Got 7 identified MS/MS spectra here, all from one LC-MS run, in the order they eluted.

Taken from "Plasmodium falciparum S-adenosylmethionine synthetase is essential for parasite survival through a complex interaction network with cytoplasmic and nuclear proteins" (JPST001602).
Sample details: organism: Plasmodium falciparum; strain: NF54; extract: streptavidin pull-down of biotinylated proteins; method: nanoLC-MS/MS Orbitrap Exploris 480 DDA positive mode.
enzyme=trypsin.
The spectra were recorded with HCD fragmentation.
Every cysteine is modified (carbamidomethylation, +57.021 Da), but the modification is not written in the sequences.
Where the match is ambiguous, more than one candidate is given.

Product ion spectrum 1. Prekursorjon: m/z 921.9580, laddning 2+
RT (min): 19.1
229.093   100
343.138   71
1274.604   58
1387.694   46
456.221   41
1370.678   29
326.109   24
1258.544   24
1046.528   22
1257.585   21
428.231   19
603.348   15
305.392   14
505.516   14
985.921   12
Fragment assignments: 603.348: y5, 1046.528: y9, 1274.604: y11, 1387.694: y12, 229.093: b2, 343.138: b3, 456.221: b4, 1257.585: y11-NH3, 1370.678: y12-NH3, 326.109: b3-NH3
First choice: NNNIINNNTNNTNQIK
Assignment confidence: high, 90%

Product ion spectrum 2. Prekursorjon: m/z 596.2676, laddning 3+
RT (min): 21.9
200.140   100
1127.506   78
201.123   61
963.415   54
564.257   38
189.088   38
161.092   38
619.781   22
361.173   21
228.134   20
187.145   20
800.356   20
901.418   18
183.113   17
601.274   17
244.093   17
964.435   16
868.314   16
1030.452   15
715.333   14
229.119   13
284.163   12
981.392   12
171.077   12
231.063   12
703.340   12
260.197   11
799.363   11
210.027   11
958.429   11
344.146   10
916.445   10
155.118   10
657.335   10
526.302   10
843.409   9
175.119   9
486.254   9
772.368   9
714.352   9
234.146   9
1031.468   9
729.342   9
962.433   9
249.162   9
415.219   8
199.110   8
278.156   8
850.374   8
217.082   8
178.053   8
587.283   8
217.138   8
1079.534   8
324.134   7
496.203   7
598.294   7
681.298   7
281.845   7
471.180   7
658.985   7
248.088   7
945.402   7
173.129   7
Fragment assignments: 260.197: y2, 526.302: y4, 657.335: y5, 772.368: y6, 901.418: y7, 1030.452: y8, 1127.506: y9, 564.257: y9^2, 850.374: y14^2, 189.088: b2, 619.781: y10-NH3^2, 171.077: b2-H2O, 284.163: b3-H2O, 161.092: a2, 344.146: internal-LDD
First choice: STLDDQPEEDMHEIK
Assignment confidence: very high, 99%

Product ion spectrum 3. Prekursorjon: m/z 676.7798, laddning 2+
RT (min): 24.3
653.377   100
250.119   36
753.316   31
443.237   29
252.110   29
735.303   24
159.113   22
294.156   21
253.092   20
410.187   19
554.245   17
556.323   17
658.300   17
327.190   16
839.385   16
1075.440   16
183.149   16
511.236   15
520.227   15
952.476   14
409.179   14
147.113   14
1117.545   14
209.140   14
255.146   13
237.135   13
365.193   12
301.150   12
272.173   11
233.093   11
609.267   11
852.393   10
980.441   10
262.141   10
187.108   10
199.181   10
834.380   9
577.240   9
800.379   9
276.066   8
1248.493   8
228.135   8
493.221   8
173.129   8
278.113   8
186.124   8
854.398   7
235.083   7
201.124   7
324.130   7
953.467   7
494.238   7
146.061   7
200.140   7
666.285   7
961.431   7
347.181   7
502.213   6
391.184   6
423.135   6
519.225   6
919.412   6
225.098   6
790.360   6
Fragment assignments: 147.113: y1, 262.141: y2, 391.184: y3, 554.245: y4, 800.379: y6, 1075.440: y8, 278.113: b2, 250.119: a2
First choice: NYDCFVYEDK
Assignment confidence: high, 90%

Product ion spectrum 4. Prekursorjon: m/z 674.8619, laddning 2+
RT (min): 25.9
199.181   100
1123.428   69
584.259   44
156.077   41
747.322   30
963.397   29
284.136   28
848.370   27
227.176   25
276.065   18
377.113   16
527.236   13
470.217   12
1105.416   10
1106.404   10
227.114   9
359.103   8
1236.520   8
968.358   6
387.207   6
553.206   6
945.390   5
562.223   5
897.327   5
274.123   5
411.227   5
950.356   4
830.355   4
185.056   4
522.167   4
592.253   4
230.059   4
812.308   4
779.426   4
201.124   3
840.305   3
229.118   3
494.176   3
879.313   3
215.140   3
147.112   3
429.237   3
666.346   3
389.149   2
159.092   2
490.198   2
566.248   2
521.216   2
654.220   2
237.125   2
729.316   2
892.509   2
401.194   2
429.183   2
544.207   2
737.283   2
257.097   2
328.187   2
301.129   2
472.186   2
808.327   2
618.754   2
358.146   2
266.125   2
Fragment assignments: 147.112: y1, 666.346: y5, 779.426: y6, 892.509: y7
First choice: VNNEIILYNEK
Assignment confidence: high, 90%

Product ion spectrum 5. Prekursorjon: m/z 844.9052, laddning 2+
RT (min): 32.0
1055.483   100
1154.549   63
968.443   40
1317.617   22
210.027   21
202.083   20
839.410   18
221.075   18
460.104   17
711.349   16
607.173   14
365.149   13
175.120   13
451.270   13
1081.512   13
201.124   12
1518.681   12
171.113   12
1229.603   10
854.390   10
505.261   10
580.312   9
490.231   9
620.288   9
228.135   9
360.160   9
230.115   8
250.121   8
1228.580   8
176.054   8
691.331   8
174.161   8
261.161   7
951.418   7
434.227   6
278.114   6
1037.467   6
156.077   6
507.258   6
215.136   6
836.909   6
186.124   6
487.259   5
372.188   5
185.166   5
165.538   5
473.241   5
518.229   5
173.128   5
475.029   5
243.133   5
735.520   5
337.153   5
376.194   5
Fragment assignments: 175.120: y1, 451.270: y3, 580.312: y4, 711.349: y5, 839.410: y6, 968.443: y7, 1055.483: y8, 1154.549: y9, 1317.617: y10, 1518.681: y12, 171.113: b2, 372.188: b4, 951.418: y7-NH3, 1037.467: y8-H2O, 518.229: b5-NH3, 173.128: internal-IS-CO, 201.124: internal-IS, 202.083: internal-SN, 250.121: internal-NY-CO, 278.114: internal-NY, 365.149: internal-SNY
First choice: GISNYVSEQMEYIR
Assignment confidence: very high, 99%

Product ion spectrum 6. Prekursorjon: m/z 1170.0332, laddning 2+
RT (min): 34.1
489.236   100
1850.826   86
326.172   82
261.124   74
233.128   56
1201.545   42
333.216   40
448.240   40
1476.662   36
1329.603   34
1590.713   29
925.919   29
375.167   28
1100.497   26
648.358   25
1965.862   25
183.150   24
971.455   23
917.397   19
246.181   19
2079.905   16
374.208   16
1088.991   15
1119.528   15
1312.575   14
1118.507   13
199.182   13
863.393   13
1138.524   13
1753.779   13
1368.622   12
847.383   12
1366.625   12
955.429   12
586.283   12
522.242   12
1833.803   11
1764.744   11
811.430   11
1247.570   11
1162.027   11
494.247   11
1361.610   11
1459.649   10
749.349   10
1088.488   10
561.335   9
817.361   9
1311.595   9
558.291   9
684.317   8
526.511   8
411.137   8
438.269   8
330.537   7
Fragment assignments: 246.181: y2, 333.216: y3, 448.240: y4, 648.358: y6, 811.430: y7, 971.455: y8, 1100.497: y9, 1201.545: y10, 1329.603: y11, 1476.662: y12, 1590.713: y13, 1753.779: y14, 1850.826: y15, 925.919: y15^2, 1965.862: y16, 261.124: b2, 374.208: b3, 489.236: b4, 586.283: b5, 749.349: b6, 863.393: b7, 1138.524: b9, 1368.622: b11, 1311.595: y11-H2O, 1312.575: y11-NH3, 1459.649: y12-NH3, 1833.803: y15-NH3, 917.397: y15-NH3^2, 233.128: a2, 558.291: a5, 326.172: internal-PID, 375.167: internal-PYN, 411.137: internal-CYS
First choice: YPIDPYNFQTECYSIDSVK
Assignment confidence: very high, 99%

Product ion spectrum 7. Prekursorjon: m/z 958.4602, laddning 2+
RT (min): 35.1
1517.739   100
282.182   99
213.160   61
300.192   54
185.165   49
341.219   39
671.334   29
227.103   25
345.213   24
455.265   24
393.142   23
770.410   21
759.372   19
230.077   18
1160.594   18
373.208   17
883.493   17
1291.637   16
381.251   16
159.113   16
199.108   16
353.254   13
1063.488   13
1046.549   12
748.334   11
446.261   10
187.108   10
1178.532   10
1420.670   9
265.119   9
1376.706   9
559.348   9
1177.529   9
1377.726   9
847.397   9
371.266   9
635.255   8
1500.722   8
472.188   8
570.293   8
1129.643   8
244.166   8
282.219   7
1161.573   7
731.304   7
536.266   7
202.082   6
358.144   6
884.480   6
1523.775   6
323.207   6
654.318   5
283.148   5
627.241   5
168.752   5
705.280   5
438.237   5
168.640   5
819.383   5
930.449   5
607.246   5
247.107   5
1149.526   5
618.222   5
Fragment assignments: 345.213: y3, 446.261: y4, 559.348: y5, 1129.643: y11, 1376.706: y13, 1523.775: y14, 230.077: b2, 393.142: b3, 627.241: b5, 202.082: a2
First choice: NDYFSCSADALILTPTK
Assignment confidence: high, 90%
Probable second peptide in the scan: LVSVPEMNYLVTDNPPK/2 at m/z 958.50, with 213.160: b2, 244.166: y2, 300.192: b3, 341.219: y3, 671.334: y6, 883.493: y8, 1046.549: y9, 1160.594: y10, 1291.637: y11, 1420.670: y12